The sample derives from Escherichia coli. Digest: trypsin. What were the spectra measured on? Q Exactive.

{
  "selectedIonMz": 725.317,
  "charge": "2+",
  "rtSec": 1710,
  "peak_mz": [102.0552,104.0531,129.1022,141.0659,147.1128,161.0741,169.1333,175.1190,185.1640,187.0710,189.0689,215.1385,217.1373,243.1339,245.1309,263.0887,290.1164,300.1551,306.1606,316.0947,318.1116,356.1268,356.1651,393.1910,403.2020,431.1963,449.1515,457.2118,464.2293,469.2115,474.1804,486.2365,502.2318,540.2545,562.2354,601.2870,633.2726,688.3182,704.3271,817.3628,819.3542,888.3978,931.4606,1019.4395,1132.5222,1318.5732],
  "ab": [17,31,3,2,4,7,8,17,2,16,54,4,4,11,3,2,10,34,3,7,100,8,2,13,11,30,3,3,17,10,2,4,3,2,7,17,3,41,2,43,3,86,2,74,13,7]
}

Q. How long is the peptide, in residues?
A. 13 residues long.

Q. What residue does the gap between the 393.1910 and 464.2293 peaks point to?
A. The spacing of 71.0383 matches alanine (A), whose residue mass is 71.0371.

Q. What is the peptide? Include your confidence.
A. MGELMAESHASMR
Reliability: 0.99

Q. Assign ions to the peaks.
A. 102.0552 is Imm-E, 104.0531 is Imm-M, 161.0741 is a2, 175.1190 is y1, 187.0710 is internal GE, 189.0689 is b2, 215.1385 is internal EL-CO, 217.1373 is internal LM-CO, 243.1339 is internal EL, 245.1309 is internal LM, 290.1164 is a3, 300.1551 is internal GEL, 306.1606 is y2, 318.1116 is b3, 393.1910 is y3, 403.2020 is a4, 431.1963 is b4, 464.2293 is y4, 562.2354 is b5, 601.2870 is y5, 633.2726 is b6, 688.3182 is y6, 817.3628 is y7, 888.3978 is y8, 1019.4395 is y9, 1132.5222 is y10

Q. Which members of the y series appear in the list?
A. y1, y2, y3, y4, y5, y6, y7, y8, y9 and y10.